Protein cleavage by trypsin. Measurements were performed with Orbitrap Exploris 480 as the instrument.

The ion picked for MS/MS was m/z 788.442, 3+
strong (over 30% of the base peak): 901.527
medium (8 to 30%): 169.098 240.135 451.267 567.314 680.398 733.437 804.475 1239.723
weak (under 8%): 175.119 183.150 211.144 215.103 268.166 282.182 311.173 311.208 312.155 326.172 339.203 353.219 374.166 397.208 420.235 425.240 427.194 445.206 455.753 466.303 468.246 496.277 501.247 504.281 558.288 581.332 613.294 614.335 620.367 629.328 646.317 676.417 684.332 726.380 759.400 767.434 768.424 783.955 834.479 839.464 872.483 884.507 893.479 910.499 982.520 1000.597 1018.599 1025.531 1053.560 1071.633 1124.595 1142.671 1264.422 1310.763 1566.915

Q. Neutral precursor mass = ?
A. The m/z less the proton mass (1.00728), all multiplied by 3, is 2362.304 Da.

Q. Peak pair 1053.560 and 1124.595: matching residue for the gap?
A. Observed 71.035, residue mass 71.037, matched to alanine (A).

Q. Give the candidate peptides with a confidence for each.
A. VDPLAAISSGAAAPAAVPAGFQLIR (0.99)

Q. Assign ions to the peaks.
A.
175.119 y1
676.417 y5
733.437 y6
804.475 y7
901.527 y8
451.267 y8^2
1000.597 y9
1071.633 y10
1142.671 y11
1239.723 y12
620.367 y12^2
1310.763 y13
215.103 b2
312.155 b3
425.240 b4
496.277 b5
567.314 b6
680.398 b7
767.434 b8
982.520 b11
1053.560 b12
1124.595 b13
884.507 y8-NH3
893.479 b10-H2O
169.098 internal AP
183.150 internal PL-CO
211.144 internal PL
240.135 internal AAP
268.166 internal AVP
282.182 internal PLA
311.173 internal AAAP
326.172 internal DPL
339.203 internal PAAV
353.219 internal PLAA
397.208 internal DPLA
466.303 internal PLAAI
501.247 internal PAGFQ
614.335 internal PAGFQL

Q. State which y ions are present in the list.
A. y1, y5, y6, y7, y8, y9, y10, y11, y12 and y13.

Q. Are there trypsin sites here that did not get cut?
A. Missed cleavages: none.

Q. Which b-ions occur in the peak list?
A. b2, b3, b4, b5, b6, b7, b8, b11, b12 and b13.

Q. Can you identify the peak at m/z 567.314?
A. m/z 567.314 represents b6, namely the first 6 residues (VDPLAA), charge 1+.